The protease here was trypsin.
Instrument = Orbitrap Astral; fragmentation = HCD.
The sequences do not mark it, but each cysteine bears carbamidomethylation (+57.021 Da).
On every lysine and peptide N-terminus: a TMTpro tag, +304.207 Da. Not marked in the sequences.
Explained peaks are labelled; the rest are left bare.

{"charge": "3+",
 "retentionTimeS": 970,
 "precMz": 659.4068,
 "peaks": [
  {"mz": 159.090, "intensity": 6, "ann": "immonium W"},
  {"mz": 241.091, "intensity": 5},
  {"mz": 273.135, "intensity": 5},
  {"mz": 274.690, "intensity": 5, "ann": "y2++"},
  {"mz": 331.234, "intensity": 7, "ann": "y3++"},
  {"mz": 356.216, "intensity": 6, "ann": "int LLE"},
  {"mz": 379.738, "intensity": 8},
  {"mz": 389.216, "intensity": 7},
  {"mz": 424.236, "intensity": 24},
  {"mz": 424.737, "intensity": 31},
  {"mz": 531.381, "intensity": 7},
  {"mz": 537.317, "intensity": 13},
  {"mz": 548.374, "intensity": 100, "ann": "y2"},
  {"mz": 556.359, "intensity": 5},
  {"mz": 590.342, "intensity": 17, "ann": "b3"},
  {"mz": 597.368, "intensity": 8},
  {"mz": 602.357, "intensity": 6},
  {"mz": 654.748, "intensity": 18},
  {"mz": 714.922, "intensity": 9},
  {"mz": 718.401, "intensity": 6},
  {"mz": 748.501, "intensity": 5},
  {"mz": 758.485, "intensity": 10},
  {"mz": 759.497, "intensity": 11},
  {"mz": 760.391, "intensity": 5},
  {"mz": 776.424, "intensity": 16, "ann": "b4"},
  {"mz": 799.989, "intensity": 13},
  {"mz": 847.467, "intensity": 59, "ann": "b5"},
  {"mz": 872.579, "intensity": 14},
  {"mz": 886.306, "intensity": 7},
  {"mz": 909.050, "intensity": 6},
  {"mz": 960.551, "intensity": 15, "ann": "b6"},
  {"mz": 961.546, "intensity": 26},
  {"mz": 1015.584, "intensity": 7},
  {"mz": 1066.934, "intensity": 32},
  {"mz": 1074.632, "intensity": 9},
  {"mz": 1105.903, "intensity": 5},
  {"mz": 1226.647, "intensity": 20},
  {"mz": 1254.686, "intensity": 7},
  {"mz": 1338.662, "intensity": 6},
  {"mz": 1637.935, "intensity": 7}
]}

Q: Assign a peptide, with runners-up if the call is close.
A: GEVWALLLEIPK (prob. 0.99)

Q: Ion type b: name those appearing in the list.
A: b3, b4, b5 and b6.

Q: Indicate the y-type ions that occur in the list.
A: y2 and y3.

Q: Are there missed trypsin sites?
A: No.